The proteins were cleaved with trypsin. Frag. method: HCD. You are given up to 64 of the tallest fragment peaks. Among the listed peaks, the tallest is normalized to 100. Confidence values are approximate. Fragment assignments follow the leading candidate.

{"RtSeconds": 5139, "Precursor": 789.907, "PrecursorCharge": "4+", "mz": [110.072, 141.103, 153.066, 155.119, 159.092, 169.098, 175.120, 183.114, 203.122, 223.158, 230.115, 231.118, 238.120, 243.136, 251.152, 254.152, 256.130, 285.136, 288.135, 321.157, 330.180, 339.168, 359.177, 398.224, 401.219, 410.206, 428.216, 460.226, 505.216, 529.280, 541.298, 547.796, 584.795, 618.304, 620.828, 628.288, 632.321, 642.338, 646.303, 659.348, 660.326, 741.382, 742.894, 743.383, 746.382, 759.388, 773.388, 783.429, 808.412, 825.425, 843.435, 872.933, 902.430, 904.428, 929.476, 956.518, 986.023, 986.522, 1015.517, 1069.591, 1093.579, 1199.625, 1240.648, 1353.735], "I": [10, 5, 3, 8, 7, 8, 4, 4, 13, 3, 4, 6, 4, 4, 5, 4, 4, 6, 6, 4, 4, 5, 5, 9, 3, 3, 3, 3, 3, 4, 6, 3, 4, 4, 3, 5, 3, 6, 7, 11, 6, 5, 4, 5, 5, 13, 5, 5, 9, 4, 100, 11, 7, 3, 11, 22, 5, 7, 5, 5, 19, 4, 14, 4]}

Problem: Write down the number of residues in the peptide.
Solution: 28 residues in total.

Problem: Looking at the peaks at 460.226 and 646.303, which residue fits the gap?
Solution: Gap of 186.077 observed, consistent with residue mass 186.079 for tryptophan (W).

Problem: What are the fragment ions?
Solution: 175.12 -> y1+, 659.35 -> y6+, 330.18 -> y6++, 746.38 -> y7+, 843.44 -> y8+, 956.52 -> y9+, 1093.58 -> y10+, 1240.65 -> y11+, 620.83 -> y11++, 1353.74 -> y12+, 742.89 -> y13++, 808.41 -> y14++, 872.93 -> y15++, 929.48 -> y16++, 986.02 -> y17++, 1199.63 -> y22++, 231.12 -> b2+, 359.18 -> b3+, 460.23 -> b4+, 646.30 -> b5+, 759.39 -> b6+, 825.43 -> y8-H2O+, 628.29 -> b5-H2O+, 741.38 -> b6-H2O+, 203.12 -> a2+, 141.10 -> PA-CO internal, 169.10 -> PA internal, 223.16 -> HL-CO internal, 230.12 -> QT internal, 238.12 -> PAS-H2O internal, 243.14 -> LE internal, 251.15 -> HL internal, 256.13 -> PAS internal, 285.14 -> FH internal, 288.14 -> TW internal, 398.22 -> IFH internal, 401.22 -> TWL internal, 428.22 -> PASTA internal, 505.22 -> LEMM internal, 529.28 -> QTWL internal, 541.30 -> PASTAL internal, 110.07 -> Imm-H, 159.09 -> Imm-W, 986.52 -> y17++ isotope

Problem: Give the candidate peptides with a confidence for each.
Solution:
1) VMQTWLPASTALLEMMIFHLPSPSTAQR	very high, 99%

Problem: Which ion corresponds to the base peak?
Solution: At m/z 843.435 the ion is y8+, which denotes the last 8 residues (PSPSTAQR), charge 1+.